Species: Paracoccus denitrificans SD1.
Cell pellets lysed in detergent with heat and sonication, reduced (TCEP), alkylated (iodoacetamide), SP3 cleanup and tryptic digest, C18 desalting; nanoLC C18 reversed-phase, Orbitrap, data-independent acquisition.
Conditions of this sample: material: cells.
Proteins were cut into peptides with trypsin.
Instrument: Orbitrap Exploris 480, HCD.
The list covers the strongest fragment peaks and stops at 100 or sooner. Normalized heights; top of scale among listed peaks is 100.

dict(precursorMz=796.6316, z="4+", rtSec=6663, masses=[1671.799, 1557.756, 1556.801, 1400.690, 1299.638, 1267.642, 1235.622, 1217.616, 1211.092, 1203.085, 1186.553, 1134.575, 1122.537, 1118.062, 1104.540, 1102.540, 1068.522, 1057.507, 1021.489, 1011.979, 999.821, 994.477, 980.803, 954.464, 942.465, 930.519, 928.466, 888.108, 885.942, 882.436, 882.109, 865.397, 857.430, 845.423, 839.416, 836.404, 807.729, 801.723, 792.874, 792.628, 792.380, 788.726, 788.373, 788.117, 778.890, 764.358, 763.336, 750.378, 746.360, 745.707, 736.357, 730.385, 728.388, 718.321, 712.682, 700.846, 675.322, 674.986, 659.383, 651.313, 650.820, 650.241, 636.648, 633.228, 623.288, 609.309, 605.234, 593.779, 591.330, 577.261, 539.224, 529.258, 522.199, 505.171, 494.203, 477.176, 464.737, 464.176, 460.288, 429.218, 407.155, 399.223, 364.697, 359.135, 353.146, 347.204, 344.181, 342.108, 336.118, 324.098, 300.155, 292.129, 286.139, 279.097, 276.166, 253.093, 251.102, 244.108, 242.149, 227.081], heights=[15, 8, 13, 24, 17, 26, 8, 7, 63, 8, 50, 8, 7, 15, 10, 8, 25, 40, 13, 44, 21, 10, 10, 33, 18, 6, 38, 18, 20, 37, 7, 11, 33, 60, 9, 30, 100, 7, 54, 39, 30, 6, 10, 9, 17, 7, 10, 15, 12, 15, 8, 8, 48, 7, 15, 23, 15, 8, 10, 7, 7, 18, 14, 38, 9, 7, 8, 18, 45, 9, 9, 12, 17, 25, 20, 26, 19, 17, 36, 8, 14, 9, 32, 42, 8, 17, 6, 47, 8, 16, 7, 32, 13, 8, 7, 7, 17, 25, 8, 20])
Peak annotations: 242.149: int. QI | 244.108: b2 | 251.102: int. DY-CO | 253.093: int. DH | 276.166: y2 | 279.097: int. DY | 286.139: int. GEV | 292.129: int. YQ | 300.155: int. IGE | 336.118: int. GDY | 344.181: int. TIE | 347.204: y3 | 359.135: b3 | 364.697: y6++ | 399.223: int. IGEV | 407.155: int. DYQ | 429.218: y7++ | 460.288: y4 | 464.176: int. GDYQ | 464.737: y8++ | 494.203: a4 | 522.199: b4 | 529.258: y9++ | 591.330: y5 | 593.779: y10++ | 633.228: b5-NH3 | 636.648: y17+++ | 674.986: y18+++ | 675.322: y18+++ isotope | 700.846: y12++ | 712.682: y19+++ | 728.388: y6 | 745.707: y20+++ | 750.378: y13++ | 763.336: b6 | 778.890: y14++ | 788.726: y21+++ | 792.380: precursor-NH3++++ | 792.628: precursor-NH3++++ isotope | 792.874: precursor-NH3++++ 2nd isotope | 807.729: y22+++ | 836.404: y15++ | 839.416: y7-H2O | 845.423: y23+++ | 857.430: y7 | 885.942: y16++ | 888.108: y24+++ | 928.466: y8 | 942.465: y25+++ | 954.464: y17++ | 980.803: y26+++ | 999.821: y27+++ | 1011.979: y18++ | 1057.507: y9 | 1068.522: y19++ | 1118.062: y20++ | 1186.553: y10 | 1211.092: y22++ | 1267.642: y23++ | 1299.638: y11 | 1400.690: y12 | 1671.799: y15
Potential peptides:
1. WGDYQIGEVIDHVDGVTIEEAEHMLATR (0.99)
Modified residues: none; Elemental formula: C139H211N37O47S; Precursor error: -0.2 ppm; Matched intensity: 77%; Backbone bonds with an ion: 26 of 27; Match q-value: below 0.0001; Organism: Paracoccus denitrificans; Observed mass: 3182.497 Da